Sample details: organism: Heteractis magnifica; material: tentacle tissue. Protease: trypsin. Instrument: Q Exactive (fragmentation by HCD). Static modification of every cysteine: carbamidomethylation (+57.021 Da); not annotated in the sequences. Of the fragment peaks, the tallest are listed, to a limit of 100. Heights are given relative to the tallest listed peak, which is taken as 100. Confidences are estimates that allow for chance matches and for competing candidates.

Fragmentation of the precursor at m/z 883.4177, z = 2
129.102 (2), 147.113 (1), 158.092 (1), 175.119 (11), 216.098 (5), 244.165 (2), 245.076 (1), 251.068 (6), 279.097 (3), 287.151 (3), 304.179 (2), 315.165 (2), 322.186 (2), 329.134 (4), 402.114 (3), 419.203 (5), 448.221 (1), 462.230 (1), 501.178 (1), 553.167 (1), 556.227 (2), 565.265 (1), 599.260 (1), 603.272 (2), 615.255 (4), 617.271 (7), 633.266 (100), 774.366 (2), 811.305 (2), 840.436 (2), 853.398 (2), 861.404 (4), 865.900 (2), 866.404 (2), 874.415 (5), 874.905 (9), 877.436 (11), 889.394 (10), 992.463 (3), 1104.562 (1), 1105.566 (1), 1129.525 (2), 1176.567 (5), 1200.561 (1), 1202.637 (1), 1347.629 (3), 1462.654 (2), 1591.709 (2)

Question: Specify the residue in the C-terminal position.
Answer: That is arginine (R).

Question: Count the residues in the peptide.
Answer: Length: 15 residues.

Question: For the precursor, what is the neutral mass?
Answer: 1764.821 Da, from (m/z − 1.00728) × 2.

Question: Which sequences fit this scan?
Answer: FRDFAHDTTNVGTER (very high)

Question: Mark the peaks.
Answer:
y1	175.119
y4	462.230
y8	877.436
y9	992.463
y10	1129.525
y10^2+	565.265
y11	1200.561
y12	1347.629
b2	304.179
b3	419.203
b6	774.366
b7	889.394
b10^2+	603.272
b14	1591.709
y1-NH3	158.092
b2-NH3	287.151
a7	861.404
prec-H2O^2+	874.415
prec-NH3^2+	874.905
int(TNV)	315.165

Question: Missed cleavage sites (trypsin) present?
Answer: Yes, 1; the enzyme did not cut after R2.

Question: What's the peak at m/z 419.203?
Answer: For m/z 419.203, the assignment is b3: the first 3 residues (FRD), charge 1+.

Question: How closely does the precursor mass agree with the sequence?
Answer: The mass error is +1.6 ppm, as the calculated m/z is 883.4163.

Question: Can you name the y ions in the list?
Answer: y1, y4, y8, y9, y10, y11 and y12.